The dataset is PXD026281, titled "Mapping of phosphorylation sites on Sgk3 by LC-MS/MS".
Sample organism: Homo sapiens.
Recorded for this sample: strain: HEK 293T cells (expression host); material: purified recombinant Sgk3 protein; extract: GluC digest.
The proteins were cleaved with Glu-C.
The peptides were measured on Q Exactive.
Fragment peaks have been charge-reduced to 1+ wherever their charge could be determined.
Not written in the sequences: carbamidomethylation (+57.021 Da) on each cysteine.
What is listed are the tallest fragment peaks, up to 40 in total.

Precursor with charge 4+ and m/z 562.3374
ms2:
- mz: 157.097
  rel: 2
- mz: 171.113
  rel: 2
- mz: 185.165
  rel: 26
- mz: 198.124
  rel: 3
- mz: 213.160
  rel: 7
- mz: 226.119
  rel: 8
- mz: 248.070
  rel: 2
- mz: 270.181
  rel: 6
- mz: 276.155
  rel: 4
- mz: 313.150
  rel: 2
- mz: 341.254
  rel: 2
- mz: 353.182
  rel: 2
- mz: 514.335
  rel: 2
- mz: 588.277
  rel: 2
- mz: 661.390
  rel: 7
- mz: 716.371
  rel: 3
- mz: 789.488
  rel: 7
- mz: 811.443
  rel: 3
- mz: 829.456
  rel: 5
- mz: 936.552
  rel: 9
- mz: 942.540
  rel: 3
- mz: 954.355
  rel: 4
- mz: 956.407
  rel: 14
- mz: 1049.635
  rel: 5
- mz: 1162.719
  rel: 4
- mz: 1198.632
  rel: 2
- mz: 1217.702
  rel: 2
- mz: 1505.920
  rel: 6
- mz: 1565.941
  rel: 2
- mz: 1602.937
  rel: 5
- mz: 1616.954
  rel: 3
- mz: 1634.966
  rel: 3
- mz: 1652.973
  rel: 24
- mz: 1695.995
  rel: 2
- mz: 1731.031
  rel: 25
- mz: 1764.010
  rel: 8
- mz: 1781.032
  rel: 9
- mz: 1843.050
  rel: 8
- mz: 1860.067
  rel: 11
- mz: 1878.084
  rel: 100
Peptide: VIGVPQSFQKLIFKGKSLKE, probability 99%
Formula: C106H176N26O27 | Calculated monoisotopic mass: 2245.3198 Da | Error: +0.3 ppm | Bonds covered: 12 of 19 | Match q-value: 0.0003 | Source protein: BAG family molecular chaperone regulator 1 (BAG1, Q99933) | Position in protein: 180-199 | Measured neutral mass: 2245.320 Da | Residues the ladder does not order: V1-I2, F8-K10, G15-L18, K19-E20
Peak labels:
- 1878.084: y16
- 185.165: a2
- 1652.973: y14
- 1860.067: y16-H2O
- 1781.032: y15
- 936.552: y8
- 1764.010: y15-NH3
- 226.119: internal PQ
- 213.160: b2
- 789.488: y7
- 661.390: y6
- 270.181: b3
- 1049.635: y9
- 276.155: y2
- 1162.719: y10
- 811.443: b8-NH3
- 1634.966: y14-H2O
- 198.124: internal PQ-CO
- 716.371: internal PQSFQK
- 1565.941: y13
- 313.150: internal PQS
- 171.113: internal IG
- 588.277: internal PQSFQ
- 157.097: internal GV